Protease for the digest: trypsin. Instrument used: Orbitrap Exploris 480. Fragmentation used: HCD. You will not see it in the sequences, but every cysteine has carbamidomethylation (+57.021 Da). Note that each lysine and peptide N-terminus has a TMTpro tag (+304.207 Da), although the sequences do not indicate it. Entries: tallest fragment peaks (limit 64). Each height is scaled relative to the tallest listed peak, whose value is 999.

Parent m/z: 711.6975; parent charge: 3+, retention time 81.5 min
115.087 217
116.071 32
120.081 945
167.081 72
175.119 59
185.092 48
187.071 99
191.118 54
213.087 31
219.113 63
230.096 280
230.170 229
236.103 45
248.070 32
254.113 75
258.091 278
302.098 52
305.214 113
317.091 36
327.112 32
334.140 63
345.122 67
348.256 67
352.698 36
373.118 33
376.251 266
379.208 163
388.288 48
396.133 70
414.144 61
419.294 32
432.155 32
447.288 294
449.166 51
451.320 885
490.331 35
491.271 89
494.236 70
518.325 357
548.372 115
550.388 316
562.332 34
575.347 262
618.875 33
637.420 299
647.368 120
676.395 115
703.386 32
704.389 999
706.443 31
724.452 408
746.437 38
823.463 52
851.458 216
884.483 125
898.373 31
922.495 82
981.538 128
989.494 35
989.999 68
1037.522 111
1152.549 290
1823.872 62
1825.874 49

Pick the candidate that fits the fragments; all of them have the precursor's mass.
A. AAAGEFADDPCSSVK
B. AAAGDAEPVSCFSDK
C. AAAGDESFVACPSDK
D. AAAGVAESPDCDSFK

A, AAAGEFADDPCSSVK. The matched b and y ions number 16 for A, 5 for B, 5 for C and 5 for D.

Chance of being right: 0.99
Annotated peaks: 120.08 = immonium F, 185.09 = internal-DP-CO, 187.07 = internal-GE, 191.12 = internal-FA-CO, 213.09 = internal-DP, 219.11 = internal-FA, 230.10 = internal-PC-CO, 248.07 = internal-CS, 258.09 = internal-PC, 302.10 = internal-ADD, 305.21 = tag ion, 327.11 = internal-PCS-H2O, 334.14 = internal-GEF, 345.12 = internal-PCS, 348.26 = a1+, 373.12 = internal-DPC, 376.25 = b1+, 419.29 = a2+, 432.16 = internal-PCSS, 447.29 = b2+, 449.17 = internal-FADD, 451.32 = y1+, 490.33 = a3+, 491.27 = y6++, 518.33 = b3+, 550.39 = y2+, 575.35 = b4+, 637.42 = y3+, 676.40 = a5+, 704.39 = b5+, 706.44 = y4-H2O+, 724.45 = y4+, 823.46 = a6+, 851.46 = b6+, 884.48 = y5+, 922.50 = b7+, 981.54 = y6+, 1037.52 = b8+, 1152.55 = b9+